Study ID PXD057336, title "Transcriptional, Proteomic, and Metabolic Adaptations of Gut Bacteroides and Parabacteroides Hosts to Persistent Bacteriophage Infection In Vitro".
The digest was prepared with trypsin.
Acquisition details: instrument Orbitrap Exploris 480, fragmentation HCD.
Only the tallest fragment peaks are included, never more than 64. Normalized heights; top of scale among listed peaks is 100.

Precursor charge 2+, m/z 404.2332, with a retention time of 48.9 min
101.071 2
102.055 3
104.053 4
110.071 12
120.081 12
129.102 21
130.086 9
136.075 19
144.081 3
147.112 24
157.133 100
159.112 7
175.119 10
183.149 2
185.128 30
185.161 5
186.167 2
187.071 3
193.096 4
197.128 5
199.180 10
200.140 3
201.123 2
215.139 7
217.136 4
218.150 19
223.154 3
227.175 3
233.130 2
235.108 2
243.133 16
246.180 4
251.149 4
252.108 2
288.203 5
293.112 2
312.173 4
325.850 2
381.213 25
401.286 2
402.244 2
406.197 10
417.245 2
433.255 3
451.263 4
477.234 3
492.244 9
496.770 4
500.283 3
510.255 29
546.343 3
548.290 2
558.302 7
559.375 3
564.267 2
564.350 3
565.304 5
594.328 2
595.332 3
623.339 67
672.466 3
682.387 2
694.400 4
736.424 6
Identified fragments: a2 = 157.133; y5 = 623.339; b2 = 185.128; y4 = 510.255; y3 = 381.213; y1 = 147.112; y1-H2O = 129.102; y2 = 218.150; immonium Y = 136.075; internal IE = 243.133; internal IEY = 406.197; internal LI-CO = 199.180; y1-NH3 = 130.086; y4-H2O = 492.244; internal IE-CO = 215.139; y6 = 736.424; y5²⁺ = 312.173; y2-H2O = 200.140; internal IEYA = 477.234; immonium E = 102.055; internal LI = 227.175; internal YA = 235.108; internal EY = 293.112; y2-NH3 = 201.123
Potential peptides:
1. ALIEYAK	0.95
Chemical formula: C38H62N8O11
Monoisotopic mass: 806.4538 Da
Protein: ATP synthase subunit delta (atpH, A0A139LIA5)
Residues: 13-19
Taxon: Bacteroides intestinalis
Measured neutral mass: 806.452 Da
Residues whose order the peaks leave open: none